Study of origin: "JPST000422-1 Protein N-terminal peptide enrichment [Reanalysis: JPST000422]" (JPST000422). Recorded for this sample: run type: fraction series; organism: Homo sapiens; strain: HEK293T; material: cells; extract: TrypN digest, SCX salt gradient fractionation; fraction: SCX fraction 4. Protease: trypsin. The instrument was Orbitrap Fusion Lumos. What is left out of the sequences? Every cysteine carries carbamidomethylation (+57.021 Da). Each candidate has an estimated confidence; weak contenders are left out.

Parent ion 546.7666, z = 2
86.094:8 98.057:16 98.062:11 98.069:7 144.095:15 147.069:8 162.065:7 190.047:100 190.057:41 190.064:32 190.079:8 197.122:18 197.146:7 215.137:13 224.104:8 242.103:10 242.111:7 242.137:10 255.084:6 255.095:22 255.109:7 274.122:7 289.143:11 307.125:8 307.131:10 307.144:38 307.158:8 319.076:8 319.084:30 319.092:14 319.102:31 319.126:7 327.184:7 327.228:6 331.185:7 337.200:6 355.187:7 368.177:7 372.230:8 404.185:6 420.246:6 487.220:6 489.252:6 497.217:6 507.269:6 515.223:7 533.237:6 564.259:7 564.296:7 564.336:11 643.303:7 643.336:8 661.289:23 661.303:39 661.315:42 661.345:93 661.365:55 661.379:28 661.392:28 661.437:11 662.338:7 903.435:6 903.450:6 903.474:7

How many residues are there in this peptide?
Peptide length = 9 residues.

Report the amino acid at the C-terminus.
The residue is lysine (K).

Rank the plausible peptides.
[+42.0106]-M[+15.9949]EIPGSLCK
Confidence: 0.99
Other candidates: none found

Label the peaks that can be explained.
86.09 is immonium L/I, 162.07 is a1, 190.06 is b1, 274.12 is y5-NH3 2+, 307.14 is y2, 319.09 is b2, 331.19 is y6 2+, 404.19 is a3, 420.25 is y3, 489.25 is y4-H2O, 507.27 is y4, 564.30 is y5, 643.34 is y6-H2O, 661.35 is y6, 903.45 is y8

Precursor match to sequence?
The mass error is +17.9 ppm, as the calculated m/z is 546.7568.

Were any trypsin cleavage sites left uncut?
None.